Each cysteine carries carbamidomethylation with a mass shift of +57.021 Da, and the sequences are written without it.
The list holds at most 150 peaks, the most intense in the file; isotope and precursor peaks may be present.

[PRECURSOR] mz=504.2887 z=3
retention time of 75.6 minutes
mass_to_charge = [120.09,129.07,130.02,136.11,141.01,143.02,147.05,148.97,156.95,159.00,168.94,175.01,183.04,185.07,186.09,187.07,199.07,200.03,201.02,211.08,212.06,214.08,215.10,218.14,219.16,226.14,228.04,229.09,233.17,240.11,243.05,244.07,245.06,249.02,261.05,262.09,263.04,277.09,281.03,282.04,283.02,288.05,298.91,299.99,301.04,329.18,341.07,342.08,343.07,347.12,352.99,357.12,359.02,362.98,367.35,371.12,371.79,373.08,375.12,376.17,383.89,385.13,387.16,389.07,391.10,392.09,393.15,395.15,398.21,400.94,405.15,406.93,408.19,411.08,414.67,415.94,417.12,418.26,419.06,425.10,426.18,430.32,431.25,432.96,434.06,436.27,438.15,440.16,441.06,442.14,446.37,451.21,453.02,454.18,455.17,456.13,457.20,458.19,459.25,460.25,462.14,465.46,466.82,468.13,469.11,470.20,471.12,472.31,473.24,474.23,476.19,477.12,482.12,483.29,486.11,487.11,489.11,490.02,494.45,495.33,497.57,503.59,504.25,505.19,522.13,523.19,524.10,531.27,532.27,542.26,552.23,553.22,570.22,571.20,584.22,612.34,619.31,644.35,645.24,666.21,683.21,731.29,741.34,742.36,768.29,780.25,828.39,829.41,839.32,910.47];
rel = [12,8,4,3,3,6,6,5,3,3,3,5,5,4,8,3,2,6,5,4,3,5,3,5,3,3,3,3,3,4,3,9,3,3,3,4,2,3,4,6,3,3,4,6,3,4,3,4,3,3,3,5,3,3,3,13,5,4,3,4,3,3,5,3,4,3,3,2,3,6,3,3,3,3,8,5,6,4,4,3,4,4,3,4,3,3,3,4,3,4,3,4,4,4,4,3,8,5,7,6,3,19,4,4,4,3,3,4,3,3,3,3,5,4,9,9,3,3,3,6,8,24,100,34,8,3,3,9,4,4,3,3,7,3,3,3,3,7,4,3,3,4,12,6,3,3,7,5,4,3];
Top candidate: NVQDLISPLAIEAK
Confidence in the match: 99%
Other candidates: nothing close
Mods: none
Formula: C67H115N17O22
Error: +2.7 ppm
Intensity explained: 19%
Bonds covered: 11 of 13
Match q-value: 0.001
Protein's organism: Exaiptasia diaphana
Measured neutral mass: 1509.844 Da
Peak assignments: 129.07 y1-H2O | 147.05 y1 | 186.09 a2 | 214.08 b2 | 218.14 y2 | 329.18 y3-H2O | 347.12 y3 | 371.12 y7^2 | 414.67 y8^2 | 440.16 b4-NH3 | 457.20 b4 | 460.25 y4 | 531.27 y5 | 532.27 y5 iso1 | 552.23 b5-H2O | 553.22 b5-NH3 | 570.22 b5 | 571.20 b5 iso1 | 644.35 y6 | 645.24 y6 iso1 | 741.34 y7 | 742.36 y7 iso1 | 828.39 y8 | 829.41 y8 iso1

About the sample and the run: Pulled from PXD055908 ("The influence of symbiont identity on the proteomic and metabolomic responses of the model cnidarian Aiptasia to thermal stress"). The material is from Exaiptasia diaphana. Recorded for this sample: material: host tissue fraction (symbionts removed). The peptides come from proteins digested with trypsin. Instrument used: Orbitrap Fusion Lumos. Fragmentation used: HCD. Fragment masses are of low resolution, good to about 0.5 m/z.